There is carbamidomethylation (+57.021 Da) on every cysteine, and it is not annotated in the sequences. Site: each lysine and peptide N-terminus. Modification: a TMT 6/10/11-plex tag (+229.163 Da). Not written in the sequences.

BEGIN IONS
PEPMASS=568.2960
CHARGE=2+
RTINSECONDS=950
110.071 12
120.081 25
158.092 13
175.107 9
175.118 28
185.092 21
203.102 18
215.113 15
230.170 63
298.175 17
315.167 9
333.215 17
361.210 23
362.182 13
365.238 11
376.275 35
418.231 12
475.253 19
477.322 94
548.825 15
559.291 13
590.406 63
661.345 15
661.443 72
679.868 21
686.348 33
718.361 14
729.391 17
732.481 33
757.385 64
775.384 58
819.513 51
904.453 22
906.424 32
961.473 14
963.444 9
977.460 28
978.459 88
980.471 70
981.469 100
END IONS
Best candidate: MGGPGGAFGR
Estimated confidence: 0.99
PTMs: only the fixed ones
Elemental formula: C46[13C]4H79N14[15N]O13S
Matched intensity: 37%
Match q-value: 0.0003
From protein: MIF4G domain-containing protein (CTHT_0071550, G0SFP0)
Neutral mass: 1134.577 Da
Order taken from the database: P4-G6
Fragment annotation:
- y1, 175.118
- y7, 661.345
- y8, 718.361
- y9, 775.384
- b1, 361.210
- b2, 418.231
- b3, 475.253
- b6, 686.348
- b7, 757.385
- b8, 904.453
- b9, 961.473
- y1-NH3, 158.092
- y2-NH3, 215.113
- y3-NH3, 362.182
- a1, 333.215
- a7, 729.391
- precursor-H2O²⁺, 559.291
- imm F, 120.081
- cleaved tag, 230.170

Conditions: Organism of origin: Thermochaetoides thermophila. The sample: strain: CGMCC 3.17990; material: mycelium; medium: CCM medium; time: 3 days growth; temperature: 30, 50 and 55 °C mixed in one TMT set; fraction: 6. Proteins were subjected to digestion with trypsin. Spectra from Q Exactive Plus, fragmentation method HCD.